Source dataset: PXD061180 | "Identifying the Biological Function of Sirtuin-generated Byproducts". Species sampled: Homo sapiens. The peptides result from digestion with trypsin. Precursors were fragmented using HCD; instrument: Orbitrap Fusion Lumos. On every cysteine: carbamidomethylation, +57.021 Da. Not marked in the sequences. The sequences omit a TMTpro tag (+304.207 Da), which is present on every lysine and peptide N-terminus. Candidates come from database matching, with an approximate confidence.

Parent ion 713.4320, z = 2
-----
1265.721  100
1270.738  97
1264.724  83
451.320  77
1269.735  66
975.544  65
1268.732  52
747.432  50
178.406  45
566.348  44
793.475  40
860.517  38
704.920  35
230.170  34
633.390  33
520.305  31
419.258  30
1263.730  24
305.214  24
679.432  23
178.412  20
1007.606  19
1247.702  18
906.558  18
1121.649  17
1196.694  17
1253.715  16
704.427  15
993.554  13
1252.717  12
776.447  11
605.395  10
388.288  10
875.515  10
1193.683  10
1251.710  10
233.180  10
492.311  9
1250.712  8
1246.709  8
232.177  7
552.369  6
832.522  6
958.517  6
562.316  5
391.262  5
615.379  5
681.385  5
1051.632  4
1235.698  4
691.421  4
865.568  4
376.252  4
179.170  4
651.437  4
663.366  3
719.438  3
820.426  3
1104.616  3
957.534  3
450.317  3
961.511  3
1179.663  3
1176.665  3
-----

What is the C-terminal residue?
Lysine, i.e. K.

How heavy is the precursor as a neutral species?
The neutral mass is 1424.849 Da, from (m/z − 1.00728) × 2.

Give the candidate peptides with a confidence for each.
1) NTLNIDK | 99%

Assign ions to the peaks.
451.320	y1
975.544	b6
747.432	b4
566.348	y2
793.475	y4
860.517	b5
704.920	precursor-17^2+
633.390	b3
520.305	b2
419.258	b1
305.214	cleaved tag
679.432	y3
1007.606	y6
906.558	y5
704.427	precursor-18^2+
776.447	y4-17
605.395	a3
492.311	a2
832.522	a5
958.517	b6-17
391.262	a1
615.379	b3-18
719.438	a4
957.534	b6-18

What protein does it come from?
Nucleoporin p58/p45 (NUP58, Q9BVL2), residues 304 to 310.

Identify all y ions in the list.
y1, y2, y3, y4, y5 and y6.

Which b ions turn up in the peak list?
b1, b2, b3, b4, b5 and b6.